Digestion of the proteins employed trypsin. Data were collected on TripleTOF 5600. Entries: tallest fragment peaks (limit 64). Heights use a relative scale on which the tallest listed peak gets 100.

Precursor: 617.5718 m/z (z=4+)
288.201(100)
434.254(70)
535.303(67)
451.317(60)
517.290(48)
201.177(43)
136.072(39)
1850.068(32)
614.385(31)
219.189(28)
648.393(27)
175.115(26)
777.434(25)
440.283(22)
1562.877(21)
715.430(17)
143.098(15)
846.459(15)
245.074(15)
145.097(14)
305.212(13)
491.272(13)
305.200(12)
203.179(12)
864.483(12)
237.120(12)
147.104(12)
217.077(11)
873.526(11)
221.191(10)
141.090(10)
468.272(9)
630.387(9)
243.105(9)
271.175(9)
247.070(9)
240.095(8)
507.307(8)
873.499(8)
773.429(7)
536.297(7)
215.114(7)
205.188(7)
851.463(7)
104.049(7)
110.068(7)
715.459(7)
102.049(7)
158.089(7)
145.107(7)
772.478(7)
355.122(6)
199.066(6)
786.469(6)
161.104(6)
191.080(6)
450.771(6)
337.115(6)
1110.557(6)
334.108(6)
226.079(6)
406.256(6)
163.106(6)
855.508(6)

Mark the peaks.
451.32: y1 +K(+304.21)
614.39: y2 +Y
715.43: y3 +T
786.47: y4 +A
873.50: y5 +S
434.25: b1 +(+304.21)-E
535.30: b2 +T
648.39: b3 +I
777.43: b4 +E
517.29: b2-H2O
630.39: b3-H2O
846.46: b5-H2O
406.26: a1
507.31: a2
334.11: internal SMD
305.21: whole tag

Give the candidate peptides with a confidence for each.
* (+304.21)-ETIESMDEQNLSATYK(+304.21) [99%]

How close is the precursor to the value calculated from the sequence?
The m/z should be 617.5675 in theory, so the error is +6.9 ppm.